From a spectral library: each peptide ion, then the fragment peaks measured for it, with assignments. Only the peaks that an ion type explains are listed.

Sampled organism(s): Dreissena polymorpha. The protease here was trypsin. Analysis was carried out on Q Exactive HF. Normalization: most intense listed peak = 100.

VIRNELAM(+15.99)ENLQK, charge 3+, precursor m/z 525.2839
112.087 5 immonium R-NH3
129.102 85 y1-H2O
130.086 21 y1-NH3
147.113 36 y1
185.164 21 a2
257.160 10 y2-H2O
258.142 18 y2-NH3
275.170 9 y2
306.675 10 b5++
369.262 7 b3
483.309 6 b4
502.298 23 y4
513.278 8 internal IRNE
584.353 35 a5
612.345 100 b5
631.345 8 y5
714.380 20 b12++
725.431 34 b6
778.375 12 y6
796.466 27 b7
849.417 11 y7
Confidence: very high

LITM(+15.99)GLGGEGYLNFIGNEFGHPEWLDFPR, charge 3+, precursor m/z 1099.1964
227.175 12 b2
228.134 5 internal LN
244.093 5 internal NE
249.092 20 internal TM(+15.99)
272.172 14 y2
306.111 16 internal TM(+15.99)G
328.222 8 b3
391.200 17 internal YLN
419.196 8 internal ITM(+15.99)G
419.244 54 y3
532.276 7 b5
534.269 6 y4
647.351 7 y5
833.437 22 y6
850.894 7 y14++
851.395 12 y14++ iso1
907.429 5 y15++
1037.988 5 y17++
1059.527 100 y8
1094.532 12 y18++
1196.568 16 y9
1204.569 6 y20++
1253.604 21 y10
1297.602 11 y22++
1326.132 6 y23++
1335.643 5 b13
1400.672 21 y11
1700.788 35 y14
1813.865 12 y15
1960.905 6 y16
Confidence: very high

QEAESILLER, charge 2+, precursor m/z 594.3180
84.045 40 immonium E-H2O
86.097 100 immonium L/I
101.071 27 a1
102.055 31 immonium E
175.119 74 y1
230.114 26 a2
240.097 46 b2-H2O
241.081 27 b2-NH3
258.108 15 b2
288.119 11 internal AES
304.161 17 y2
311.135 14 b3-H2O
312.119 25 b3-NH3
417.244 27 y3
530.330 55 y4
585.313 62 parent-H2O++
643.415 24 y5
730.446 86 y6
841.478 12 y7-H2O
859.489 35 y7
930.524 83 y8
Confidence: very high

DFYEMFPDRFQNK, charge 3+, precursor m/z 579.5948
120.081 36 immonium F
129.102 34 y1-H2O
130.087 5 y1-NH3
136.076 100 immonium Y
147.113 12 y1
233.095 3 internal EM-CO
235.108 43 a2
261.092 2 internal EM
261.157 2 y2
263.103 3 b2
265.120 11 internal YE-CO
293.113 18 internal YE
452.737 9 y7++
692.390 2 y5
887.438 6 y7-NH3
904.464 22 y7
1051.526 6 y8
1182.571 2 y9
Confidence: very high

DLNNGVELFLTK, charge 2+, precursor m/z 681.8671
120.081 20 immonium F
129.102 22 y1-H2O
130.087 10 y1-NH3
147.113 20 y1
157.097 2 internal GV
187.144 2 internal LT-CO
201.123 100 a2
215.139 5 internal LT
229.093 8 internal NN
229.118 23 b2
230.149 2 y2-H2O
243.135 5 internal EL
248.160 26 y2
261.160 5 internal LF
286.142 4 internal GVE
325.150 2 b3-H2O
343.161 2 b3
361.244 17 y3
372.191 2 internal ELF-H2O
390.202 7 internal ELF
440.177 2 b4-NH3
497.198 7 b5-NH3
508.315 19 y4
514.225 2 b5
621.401 11 y5
732.432 6 y6-H2O
750.440 25 y6
849.510 5 y7
906.530 18 y8
1003.542 4 y9-NH3
1020.575 8 y9
1117.596 8 y10-NH3
1134.624 7 y10
Confidence: very high

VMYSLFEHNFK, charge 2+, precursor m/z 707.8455
102.055 3 immonium E
104.054 13 immonium M
110.072 40 immonium H
120.081 40 immonium F
129.102 32 y1-H2O
130.086 13 y1-NH3
136.076 84 immonium Y
147.112 16 y1
173.129 14 internal SL-CO
201.123 5 internal SL
203.121 100 a2
223.108 9 internal YS-CO
231.116 47 b2
233.091 4 internal YS-H2O
251.104 11 internal YS
252.109 17 internal HN
267.115 21 internal MY-CO
294.181 4 y2
295.111 5 internal MY
391.195 4 y3-NH3
394.178 5 b3
399.177 3 internal HNF
408.224 17 y3
414.180 4 internal FEH
467.739 3 y7++
511.261 4 y8++
527.271 4 y4-H2O
545.282 30 y4
674.323 16 y5
821.392 36 y6
934.479 14 y7
1021.509 32 y8
1184.568 27 y9
Confidence: very high